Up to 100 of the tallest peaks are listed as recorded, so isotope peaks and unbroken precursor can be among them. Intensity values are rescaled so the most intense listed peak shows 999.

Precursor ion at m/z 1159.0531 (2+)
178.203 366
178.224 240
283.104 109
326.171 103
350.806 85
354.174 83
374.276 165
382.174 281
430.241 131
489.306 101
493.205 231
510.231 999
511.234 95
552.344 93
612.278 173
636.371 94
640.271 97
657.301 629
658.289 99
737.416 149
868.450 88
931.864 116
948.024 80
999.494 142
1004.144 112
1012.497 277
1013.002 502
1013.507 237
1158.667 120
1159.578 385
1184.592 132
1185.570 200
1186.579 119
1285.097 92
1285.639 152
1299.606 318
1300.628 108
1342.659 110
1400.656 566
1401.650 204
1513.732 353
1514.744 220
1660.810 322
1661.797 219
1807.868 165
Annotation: 354.174 = a4, 374.276 = y3, 382.174 = b4, 489.306 = y4, 493.205 = b5-NH3, 510.231 = b5, 511.234 = b5 iso1, 636.371 = y5, 640.271 = b6-NH3, 657.301 = b6, 737.416 = y6, 868.450 = y7, 999.494 = y8, 1185.570 = y10, 1186.579 = y10 iso1, 1299.606 = y11, 1400.656 = y12, 1401.650 = y12 iso1, 1513.732 = y13, 1514.744 = y13 iso1, 1660.810 = y14, 1807.868 = y15
Call: (-17.03)-QVGNQFFLTNGEMMTFDKVK, very strong
Mods: cyclisation to pyroglutamate on the N-terminus
Chemical formula: C104H157N25O31S2
Precursor mass error: -0.1 ppm
Share of listed intensity explained: 58%
Backbone bonds with an ion: 13 of 19
Source protein: Mannose-binding protein C (EGK_19851, G7N2G0)
Species: Macaca mulatta

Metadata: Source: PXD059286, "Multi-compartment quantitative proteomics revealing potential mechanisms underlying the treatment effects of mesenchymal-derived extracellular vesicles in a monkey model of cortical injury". The sample material stems from Macaca mulatta. Recorded for this sample: material: depleted plasma; health: cortical injury of primary motor cortex; time: 14 days after injury (before second infusion). Enzymatic digestion was performed using trypsin. Run on Orbitrap Fusion Lumos, fragmented with HCD.